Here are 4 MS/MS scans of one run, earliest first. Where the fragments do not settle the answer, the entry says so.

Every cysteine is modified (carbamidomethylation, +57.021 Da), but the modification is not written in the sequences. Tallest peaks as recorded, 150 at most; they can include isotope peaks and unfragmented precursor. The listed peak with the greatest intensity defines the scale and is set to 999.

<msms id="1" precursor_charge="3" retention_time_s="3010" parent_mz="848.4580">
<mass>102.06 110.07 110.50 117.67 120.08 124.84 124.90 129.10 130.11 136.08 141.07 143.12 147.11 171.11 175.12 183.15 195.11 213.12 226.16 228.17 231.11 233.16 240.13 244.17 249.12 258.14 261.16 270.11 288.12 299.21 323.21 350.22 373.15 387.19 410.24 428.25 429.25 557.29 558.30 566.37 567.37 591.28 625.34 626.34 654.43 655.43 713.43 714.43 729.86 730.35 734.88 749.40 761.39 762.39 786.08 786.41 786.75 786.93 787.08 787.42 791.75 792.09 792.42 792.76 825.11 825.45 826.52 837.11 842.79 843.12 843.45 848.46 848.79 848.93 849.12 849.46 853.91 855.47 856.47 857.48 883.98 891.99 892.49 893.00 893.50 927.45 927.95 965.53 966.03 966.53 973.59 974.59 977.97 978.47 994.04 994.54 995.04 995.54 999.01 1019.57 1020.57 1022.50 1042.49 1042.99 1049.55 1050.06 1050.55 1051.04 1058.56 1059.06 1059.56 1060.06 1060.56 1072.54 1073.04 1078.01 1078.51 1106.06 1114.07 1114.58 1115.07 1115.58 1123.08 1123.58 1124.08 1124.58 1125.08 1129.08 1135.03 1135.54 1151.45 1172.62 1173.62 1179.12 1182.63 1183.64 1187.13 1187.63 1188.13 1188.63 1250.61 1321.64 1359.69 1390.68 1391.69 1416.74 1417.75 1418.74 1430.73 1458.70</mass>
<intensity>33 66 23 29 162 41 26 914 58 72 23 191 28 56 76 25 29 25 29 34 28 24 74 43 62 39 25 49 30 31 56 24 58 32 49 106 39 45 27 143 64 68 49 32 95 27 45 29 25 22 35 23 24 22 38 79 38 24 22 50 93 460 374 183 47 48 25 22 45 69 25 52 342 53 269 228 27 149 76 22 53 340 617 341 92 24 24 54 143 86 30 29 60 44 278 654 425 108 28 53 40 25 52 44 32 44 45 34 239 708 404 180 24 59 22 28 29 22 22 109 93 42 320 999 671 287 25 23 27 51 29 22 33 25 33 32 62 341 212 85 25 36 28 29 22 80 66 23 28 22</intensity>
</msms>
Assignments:
- y16(2+) 13C, 994.54
- y14(2+) 13C, 892.49
- y16(2+) 13C2, 995.04
- y14(2+) 13C2, 893.00
- y14(2+), 891.99
- y18(2+), 1123.08
- y16(2+), 994.04
- y17(2+), 1058.56
- a2, 143.12
- F immonium, 120.08
- y7-NH3, 855.47
- y18-NH3(2+), 1114.58
- y16(2+) 13C3, 995.54
- b4, 428.25
- y6, 654.43
- y19(3+), 791.75
- y18-NH3(2+) 13C, 1115.07
- y14(2+) 13C3, 893.50
- y11, 1416.74
- y7-NH3 13C, 856.47
- y1, 175.12
- Y immonium, 136.08
- y11 13C, 1417.75
- H immonium, 110.07
- y19(2+), 1187.13
- b2, 171.11
- y15(2+), 965.53
- y8, 1019.57
- p(3+), 848.46
- b4-H2O, 410.24
- b5, 557.29
- y17-H2O(2+) 13C2, 1050.55
- y17-H2O(2+) 13C, 1050.06
- y18-NH3(2+) 13C2, 1115.58
- y8 13C, 1020.57
- b4 13C, 429.25
- y17-H2O(2+) 13C3, 1051.04
- y9, 1182.63
- E immonium, 102.06
- y17-H2O(2+), 1049.55
- internal KEE, 387.19
- y9 13C, 1183.64
- b3, 299.21
- y6 13C, 655.43
- b5 13C, 558.30
- y12(2+), 786.93
- b7, 761.39
- y11 13C2, 1418.74
- y7-NH3 13C2, 857.48
- y18-H2O(2+), 1114.07
- b7 13C, 762.39
Best hit: AVKEEGFPIRPHYFW(diox)PLLVGR
Estimated confidence: 90%
Bonds covered: 12 of 20 | Protein: Leucine-rich PPR motif-containing protein, mitochondrial (LRPPRC, P42704)

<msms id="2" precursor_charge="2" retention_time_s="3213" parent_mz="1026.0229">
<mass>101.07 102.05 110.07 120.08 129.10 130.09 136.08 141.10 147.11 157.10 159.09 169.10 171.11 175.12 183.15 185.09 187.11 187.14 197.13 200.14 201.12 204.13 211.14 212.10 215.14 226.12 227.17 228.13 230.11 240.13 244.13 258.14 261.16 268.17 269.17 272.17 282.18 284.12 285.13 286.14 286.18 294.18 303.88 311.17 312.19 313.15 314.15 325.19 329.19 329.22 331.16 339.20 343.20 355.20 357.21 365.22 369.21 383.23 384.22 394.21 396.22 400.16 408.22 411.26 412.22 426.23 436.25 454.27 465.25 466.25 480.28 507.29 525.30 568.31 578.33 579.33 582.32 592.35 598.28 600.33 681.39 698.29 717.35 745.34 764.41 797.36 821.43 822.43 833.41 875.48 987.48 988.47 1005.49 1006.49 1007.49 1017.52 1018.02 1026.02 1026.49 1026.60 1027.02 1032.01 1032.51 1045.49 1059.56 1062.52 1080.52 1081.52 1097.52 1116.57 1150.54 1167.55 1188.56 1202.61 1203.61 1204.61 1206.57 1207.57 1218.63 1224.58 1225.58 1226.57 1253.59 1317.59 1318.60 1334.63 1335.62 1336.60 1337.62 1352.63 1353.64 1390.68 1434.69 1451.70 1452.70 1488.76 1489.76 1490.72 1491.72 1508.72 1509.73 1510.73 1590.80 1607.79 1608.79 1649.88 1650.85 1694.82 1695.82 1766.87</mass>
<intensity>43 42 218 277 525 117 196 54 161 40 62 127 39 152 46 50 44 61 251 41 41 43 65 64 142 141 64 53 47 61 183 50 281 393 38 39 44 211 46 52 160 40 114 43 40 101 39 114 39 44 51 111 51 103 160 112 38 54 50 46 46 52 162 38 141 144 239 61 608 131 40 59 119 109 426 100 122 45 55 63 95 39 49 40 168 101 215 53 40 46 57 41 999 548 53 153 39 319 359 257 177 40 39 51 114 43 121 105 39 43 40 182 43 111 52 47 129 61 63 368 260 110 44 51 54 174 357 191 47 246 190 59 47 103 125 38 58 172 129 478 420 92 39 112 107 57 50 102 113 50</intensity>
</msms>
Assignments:
- y4, 465.25
- y1-H2O, 129.10
- y14, 1508.72
- y5, 578.33
- y14 13C, 1509.73
- b3-H2O, 268.17
- y11, 1224.58
- y12-NH3, 1335.62
- p(2+), 1026.02
- y2, 261.16
- F immonium, 120.08
- y11 13C, 1225.58
- b2-H2O, 197.13
- y12, 1352.63
- y7, 821.43
- y12 13C, 1353.64
- y2-NH3, 244.13
- y10, 1167.55
- y12-H2O, 1334.63
- y14-H2O, 1490.72
- y6, 764.41
- y3, 408.22
- y1, 147.11
- b4, 357.21
- b3, 286.18
- b5-H2O, 426.23
- b2, 215.14
- y4 13C, 466.25
- y14-H2O 13C, 1491.72
- y11-H2O, 1206.57
- internal SV-H2O, 169.10
- y13 13C, 1452.70
- b7-H2O, 582.32
- y9, 1080.52
- b6-H2O, 525.30
- y1-NH3, 130.09
- y16 13C, 1695.82
- y15, 1607.79
- b4-H2O, 339.20
- y15 13C, 1608.79
- y9 13C, 1081.52
- y13, 1451.70
- y16, 1694.82
- y5 13C, 579.33
- b8-H2O, 681.39
- y14 13C2, 1510.73
- internal AAS-H2O, 212.10
- b7, 600.33
- W immonium, 159.09
- internal ASV-H2O, 240.13
- y11-H2O 13C, 1207.57
- a2, 187.14
- internal VQ, 228.13
- y7 13C, 822.43
- internal TAAS, 331.16
- internal SVGV, 343.20
- internal ASV, 258.14
- internal VGVQ, 384.22
- y13-H2O(2+), 717.35
- internal AAS, 230.11
- a4, 329.22
- internal SV, 187.11
- Q immonium, 101.07
- internal VQ-CO, 200.14
- internal VG, 157.10
- internal LG, 171.11
- b3-H2O 13C, 269.17
Best hit: LTAASVGVQGSGW(ox)GWLGFNK
Estimated confidence: 75%

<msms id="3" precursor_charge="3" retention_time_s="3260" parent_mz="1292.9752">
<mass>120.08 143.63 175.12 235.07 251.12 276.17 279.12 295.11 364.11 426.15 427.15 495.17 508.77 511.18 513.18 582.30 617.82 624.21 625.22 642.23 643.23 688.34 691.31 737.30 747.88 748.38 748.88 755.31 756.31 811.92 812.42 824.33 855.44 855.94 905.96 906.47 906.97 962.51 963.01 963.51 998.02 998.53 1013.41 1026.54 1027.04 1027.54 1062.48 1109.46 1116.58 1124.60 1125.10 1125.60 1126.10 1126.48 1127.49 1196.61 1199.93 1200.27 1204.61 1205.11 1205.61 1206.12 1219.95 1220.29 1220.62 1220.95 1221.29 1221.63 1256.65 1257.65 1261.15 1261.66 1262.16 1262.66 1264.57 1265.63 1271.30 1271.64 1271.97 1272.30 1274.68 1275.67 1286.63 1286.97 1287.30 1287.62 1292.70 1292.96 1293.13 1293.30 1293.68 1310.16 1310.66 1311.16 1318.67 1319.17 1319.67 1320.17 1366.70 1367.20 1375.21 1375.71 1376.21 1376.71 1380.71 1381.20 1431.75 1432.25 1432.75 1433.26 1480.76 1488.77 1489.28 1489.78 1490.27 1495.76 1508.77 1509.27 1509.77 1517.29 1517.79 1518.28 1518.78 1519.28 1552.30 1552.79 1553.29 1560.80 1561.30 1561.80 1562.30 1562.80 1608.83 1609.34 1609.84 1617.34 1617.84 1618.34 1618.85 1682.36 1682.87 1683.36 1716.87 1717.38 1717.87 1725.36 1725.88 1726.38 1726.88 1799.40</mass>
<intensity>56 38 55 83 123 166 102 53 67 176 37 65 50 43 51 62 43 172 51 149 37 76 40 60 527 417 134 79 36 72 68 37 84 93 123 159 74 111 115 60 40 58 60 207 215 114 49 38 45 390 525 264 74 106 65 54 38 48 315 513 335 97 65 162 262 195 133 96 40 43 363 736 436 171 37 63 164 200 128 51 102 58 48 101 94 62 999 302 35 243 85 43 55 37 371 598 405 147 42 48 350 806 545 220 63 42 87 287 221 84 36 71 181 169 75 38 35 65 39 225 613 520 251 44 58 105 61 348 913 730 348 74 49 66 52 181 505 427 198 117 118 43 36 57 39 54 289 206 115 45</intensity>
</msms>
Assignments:
- y28(2+) 13C, 1561.30
- y24(2+) 13C, 1375.71
- y22(2+) 13C, 1261.66
- y28(2+) 13C2, 1561.80
- y27(2+) 13C, 1517.79
- y23(2+) 13C, 1319.17
- y24(2+) 13C2, 1376.21
- y12(2+), 747.88
- y20(2+) 13C, 1125.10
- y27(2+) 13C2, 1518.28
- y21(2+) 13C, 1205.11
- y29(2+) 13C, 1617.84
- y22(2+) 13C2, 1262.16
- y29(2+) 13C2, 1618.34
- y12(2+) 13C, 748.38
- y23(2+) 13C2, 1319.67
- y20(2+), 1124.60
- y23(2+), 1318.67
- y22(2+), 1261.15
- y24(2+), 1375.21
- y28(2+), 1560.80
- y28(2+) 13C3, 1562.30
- y21(2+) 13C2, 1205.61
- y21(2+), 1204.61
- y25(2+) 13C, 1432.25
- y20(2+) 13C2, 1125.60
- y27(2+) 13C3, 1518.78
- y27(2+), 1517.29
- y25(2+) 13C2, 1432.75
- y24(2+) 13C3, 1376.71
- y18(2+) 13C, 1027.04
- y18(2+), 1026.54
- y29(2+) 13C3, 1618.85
- y29(2+), 1617.34
- y26(2+) 13C, 1489.28
- b3, 426.15
- b5-H2O, 624.21
- y22(2+) 13C3, 1262.66
- y26(2+) 13C2, 1489.78
- y2, 276.17
- y15(2+) 13C, 906.47
- b5, 642.23
- y23(2+) 13C3, 1320.17
- y12(2+) 13C2, 748.88
- y15(2+), 905.96
- a2, 251.12
- y16(2+) 13C, 963.01
- y18(2+) 13C2, 1027.54
- y16(2+), 962.51
- b10, 1126.48
- y28-NH3(2+) 13C, 1552.79
- b2, 279.12
- p-NH3(3+) 13C, 1286.97
- y21(2+) 13C3, 1206.12
- p-NH3(3+) 13C2, 1287.30
- y14(2+) 13C, 855.94
- y25(2+), 1431.75
- y14(2+), 855.44
- y25(2+) 13C3, 1433.26
- internal M(ox)S, 235.07
- b6, 755.31
- y5, 688.34
- y26(2+) 13C3, 1490.27
- y20(2+) 13C3, 1126.10
- y15(2+) 13C2, 906.97
- y13(2+), 811.92
- y26(2+), 1488.77
- y13(2+) 13C, 812.42
- internal M(ox)SE, 364.11
- y29-NH3(2+) 13C, 1609.34
- b10 13C, 1127.49
- b4-H2O, 495.17
- y27-NH3(2+) 13C, 1509.27
- p-NH3(3+) 13C3, 1287.62
- y9(2+), 582.30
- y28-NH3(2+) 13C2, 1553.29
- y16(2+) 13C2, 963.51
- b9, 1013.41
- b6-H2O, 737.30
- y17(2+) 13C, 998.53
- y28-NH3(2+), 1552.30
- y31-NH3(2+) 13C, 1717.38
- F immonium, 120.08
- y1, 175.12
- y23-NH3(2+) 13C, 1310.66
- internal FM(ox), 295.11
- y29-NH3(2+) 13C2, 1609.84
- b5-H2O 13C, 625.22
- b4, 513.18
- y8(2+), 508.77
- y29-NH3(2+), 1608.83
- p-NH3(3+), 1286.63
- y24-NH3(2+) 13C, 1367.20
- y23-NH3(2+), 1310.16
- internal FM(ox)SE, 511.18
- y10(2+), 617.82
- y24-NH3(2+), 1366.70
- b6-CH4SO, 691.31
- y17(2+), 998.02
- y31-NH3(2+) 13C2, 1717.87
- y27-NH3(2+) 13C2, 1509.77
- b10-NH3, 1109.46
- b7-H2O, 824.33
- b3 13C, 427.15
- b5 13C, 643.23
- y23-NH3(2+) 13C2, 1311.16
- y31-NH3(2+), 1716.87
- b6 13C, 756.31
- y27-NH3(2+), 1508.77
Best hit: MFM(ox)SELSGNIIDICPVGALTSKPYAFTARPWETR selected as M+2
Estimated confidence: 65%
Next best: M(ox)FMSELSGNIIDICPVGALTSKPYAFTARPWETR selected as M+2 (confidence 30%)
Protein: NADH-ubiquinone oxidoreductase 75 kDa subunit, mitochondrial (NDUFS1, P28331)

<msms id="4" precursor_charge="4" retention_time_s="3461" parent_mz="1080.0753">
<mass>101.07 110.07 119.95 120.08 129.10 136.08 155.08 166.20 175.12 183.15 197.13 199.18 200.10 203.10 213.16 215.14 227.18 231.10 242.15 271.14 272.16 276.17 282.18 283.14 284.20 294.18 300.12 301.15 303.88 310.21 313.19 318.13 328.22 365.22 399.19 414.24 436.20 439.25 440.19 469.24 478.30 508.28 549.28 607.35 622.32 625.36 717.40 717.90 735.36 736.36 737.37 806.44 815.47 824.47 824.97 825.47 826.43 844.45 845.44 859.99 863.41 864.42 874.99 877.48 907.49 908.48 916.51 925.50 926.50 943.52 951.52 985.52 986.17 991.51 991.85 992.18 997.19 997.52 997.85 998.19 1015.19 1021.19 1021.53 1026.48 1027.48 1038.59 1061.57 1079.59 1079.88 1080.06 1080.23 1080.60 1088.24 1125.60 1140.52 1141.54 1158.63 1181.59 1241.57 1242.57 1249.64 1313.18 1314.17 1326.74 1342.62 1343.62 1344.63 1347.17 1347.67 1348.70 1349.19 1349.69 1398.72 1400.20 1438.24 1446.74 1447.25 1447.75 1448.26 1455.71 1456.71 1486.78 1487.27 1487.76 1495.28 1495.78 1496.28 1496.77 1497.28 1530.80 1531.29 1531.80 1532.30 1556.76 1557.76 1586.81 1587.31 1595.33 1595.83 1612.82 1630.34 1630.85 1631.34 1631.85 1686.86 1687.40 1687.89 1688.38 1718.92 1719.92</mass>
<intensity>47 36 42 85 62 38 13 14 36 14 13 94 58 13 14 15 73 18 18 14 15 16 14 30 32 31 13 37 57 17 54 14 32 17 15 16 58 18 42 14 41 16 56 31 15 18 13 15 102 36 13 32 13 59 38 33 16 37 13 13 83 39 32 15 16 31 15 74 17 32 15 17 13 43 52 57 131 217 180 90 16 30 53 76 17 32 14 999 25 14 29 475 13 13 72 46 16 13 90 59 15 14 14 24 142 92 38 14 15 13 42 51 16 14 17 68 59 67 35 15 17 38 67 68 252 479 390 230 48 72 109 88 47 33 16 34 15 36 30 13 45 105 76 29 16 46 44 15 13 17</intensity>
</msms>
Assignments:
- y25(2+) 13C, 1495.78
- y25(2+) 13C2, 1496.28
- y25(2+), 1495.28
- y25(2+) 13C3, 1496.77
- y25(3+) 13C, 997.52
- y25(3+) 13C2, 997.85
- y10, 1342.62
- y25(3+), 997.19
- y26(2+) 13C, 1531.29
- y28(2+) 13C, 1630.85
- y5, 735.36
- a2, 199.18
- y10 13C, 1343.62
- y9, 1241.57
- y25(3+) 13C3, 998.19
- y26(2+) 13C2, 1531.80
- y6, 863.41
- y7, 1026.48
- y28(2+) 13C2, 1631.34
- b9-H2O, 925.50
- b2, 227.18
- y26(2+), 1530.80
- y8, 1140.52
- y24(2+), 1446.74
- y24(2+) 13C2, 1447.75
- y24(2+) 13C, 1447.25
- y9 13C, 1242.57
- y3, 436.20
- internal AQ, 200.10
- y4, 549.28
- internal IAQ, 313.19
- y22(2+) 13C2, 1349.69
- Q immonium, 101.07
- y26(2+) 13C3, 1532.30
- y28(2+), 1630.34
- y22(2+) 13C, 1349.19
- y6 13C, 864.42
- y10 13C2, 1344.63
- y25-NH3(2+), 1486.78
- Y immonium, 136.08
- internal SVN, 301.15
- b8, 844.45
- y1, 175.12
- y5 13C, 736.36
- y24(2+) 13C3, 1448.26
- y12, 1556.76
- b9, 943.52
- b3, 328.22
- b10-H2O, 1038.59
- internal VIA, 284.20
- internal PPV, 294.18
- internal SVN-H2O, 283.14
- y28(2+) 13C3, 1631.85
- b13, 1326.74
- internal TE, 231.10
- b6-H2O, 625.36
- b4-H2O, 439.25
- y11 13C, 1456.71
- y7 13C, 1027.48
- y24-NH3(2+), 1438.24
- internal APPV, 365.22
- b3-H2O, 310.21
- b9-H2O 13C, 926.50
- y12 13C, 1557.76
- y2, 276.17
- y29(2+), 1686.86
- b8-H2O, 826.43
- internal NSVI, 414.24
- internal LT, 215.14
- internal PPVAQE, 622.32
- y11, 1455.71
- y21(2+), 1313.18
- internal TES, 318.13
- internal AQA, 271.14
- internal VI, 213.16
- y22(2+), 1348.70
- y5 13C2, 737.37
- internal PV, 197.13
- b8 13C, 845.44
- internal TT, 203.10
- internal TES-H2O, 300.12
Best hit: LLTESVNSVIAQAPPVAQEALKKELETLTTNYQWLCTR selected as M+2
Estimated confidence: 99%
Bonds covered: 22 of 37 | Protein: Dystrophin (DMD, P11532)

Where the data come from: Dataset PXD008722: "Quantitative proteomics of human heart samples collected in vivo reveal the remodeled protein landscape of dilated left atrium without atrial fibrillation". Species sampled: Homo sapiens. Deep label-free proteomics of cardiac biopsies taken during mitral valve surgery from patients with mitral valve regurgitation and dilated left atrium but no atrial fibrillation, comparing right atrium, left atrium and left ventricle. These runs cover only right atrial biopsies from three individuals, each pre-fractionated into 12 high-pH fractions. Tissue homogenized, TCA precipitated, reduced/alkylated, Lys-C/trypsin in-solution digest, C18 SepPak desalting, high-pH reversed-phase prefractionation into 12 fractions; nano-LC C18 1 h gradient, Q Exactive HF, positive ESI, data-dependent Top12 HCD. Conditions of this sample: material: right atrium biopsy; clinical group: mitral valve regurgitation; fraction: 6. Protease: trypsin. Fragmentation method: HCD.